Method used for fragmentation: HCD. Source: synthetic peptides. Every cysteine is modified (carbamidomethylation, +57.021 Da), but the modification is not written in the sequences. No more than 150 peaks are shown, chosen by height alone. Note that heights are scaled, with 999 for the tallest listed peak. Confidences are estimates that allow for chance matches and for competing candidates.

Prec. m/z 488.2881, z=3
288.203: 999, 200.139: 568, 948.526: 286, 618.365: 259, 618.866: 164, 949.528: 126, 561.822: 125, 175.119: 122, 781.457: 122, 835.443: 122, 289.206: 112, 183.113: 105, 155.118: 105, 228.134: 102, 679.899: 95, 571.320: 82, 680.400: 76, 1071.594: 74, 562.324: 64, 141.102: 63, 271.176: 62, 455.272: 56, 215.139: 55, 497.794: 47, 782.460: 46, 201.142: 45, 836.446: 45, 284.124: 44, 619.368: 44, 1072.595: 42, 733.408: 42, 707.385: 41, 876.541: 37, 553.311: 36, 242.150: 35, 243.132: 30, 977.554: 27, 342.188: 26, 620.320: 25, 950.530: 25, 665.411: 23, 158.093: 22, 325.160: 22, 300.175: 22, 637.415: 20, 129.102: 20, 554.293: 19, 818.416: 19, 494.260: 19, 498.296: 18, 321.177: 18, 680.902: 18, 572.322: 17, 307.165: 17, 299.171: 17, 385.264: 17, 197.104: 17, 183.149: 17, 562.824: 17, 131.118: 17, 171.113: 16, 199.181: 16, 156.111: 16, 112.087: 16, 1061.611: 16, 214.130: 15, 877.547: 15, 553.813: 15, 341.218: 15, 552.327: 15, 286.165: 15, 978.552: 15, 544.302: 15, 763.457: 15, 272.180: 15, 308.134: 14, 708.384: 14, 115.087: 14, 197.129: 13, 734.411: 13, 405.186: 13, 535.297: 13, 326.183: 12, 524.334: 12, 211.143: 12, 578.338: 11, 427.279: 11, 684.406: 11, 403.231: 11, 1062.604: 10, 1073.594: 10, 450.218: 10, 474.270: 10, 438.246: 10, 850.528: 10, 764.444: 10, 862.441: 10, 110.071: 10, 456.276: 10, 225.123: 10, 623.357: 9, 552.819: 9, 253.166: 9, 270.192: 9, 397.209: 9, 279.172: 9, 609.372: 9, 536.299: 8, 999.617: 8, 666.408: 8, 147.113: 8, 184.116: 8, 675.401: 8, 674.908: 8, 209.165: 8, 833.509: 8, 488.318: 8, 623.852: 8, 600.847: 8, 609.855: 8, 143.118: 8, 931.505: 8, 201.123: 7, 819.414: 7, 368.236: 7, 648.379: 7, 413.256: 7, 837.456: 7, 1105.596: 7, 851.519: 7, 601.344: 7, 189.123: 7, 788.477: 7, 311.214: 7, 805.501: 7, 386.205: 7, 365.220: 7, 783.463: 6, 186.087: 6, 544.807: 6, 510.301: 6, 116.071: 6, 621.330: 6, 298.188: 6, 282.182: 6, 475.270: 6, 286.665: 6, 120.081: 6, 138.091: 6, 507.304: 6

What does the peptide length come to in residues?
Peptide length = 13 residues.

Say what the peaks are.
y1 +R (175.119); y2 +L (288.203); y3 +D (403.231); y4 +A (474.270); y5 +P (571.320); y5(2+) (286.165); y6 +L (684.406); y7 +P (781.457); y9(2+) +GR (497.794); y10(2+) +Q (561.822); y11(2+) +I (618.365); y12(2+) +I (674.908); b2 +NI (228.134); b3 +I (341.218); y1-NH3 (158.093); y2-H2O (270.192); y2-NH3 (271.176); y3-NH3 (386.205); y5-H2O (553.311); y5-NH3 (554.293); y9-NH3 (977.554); y10-H2O(2+) (552.819); y11-NH3(2+) (609.855); a2 (200.139); PL-CO internal (183.149); QG internal (186.087); PL internal (211.143); GR internal (214.130); IQ internal (242.150); LPA internal (282.182); PAD internal (284.124); IQG internal (299.171); QGR internal (342.188); LPAD internal (397.209); IQGR internal (455.272); PLPAD internal (494.260); immonium R-NH3 (112.087); a2 M+1 (201.142); y2-NH3 M+1 (272.180); y5(2+) M+1 (286.665); y2 M+1 (289.206); IQGR internal M+1 (456.276); y4 M+1 (475.270); y9(2+) M+1 (498.296); y10(2+) M+1 (562.324); y10(2+) M+2 (562.824); y5 M+1 (572.322); y11(2+) M+1 (618.866); y11(2+) M+2 (619.368); y7 M+1 (782.460); y7 M+2 (783.463); y9-NH3 M+1 (978.552)

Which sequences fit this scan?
{"NIIQGRPLPADLR": "99%"}

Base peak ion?
m/z 288.203 is labelled y2, which refers to the last 2 residues (LR), charge 1+.

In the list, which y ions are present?
y1, y2, y3, y4, y5, y6, y7, y9, y10, y11 and y12.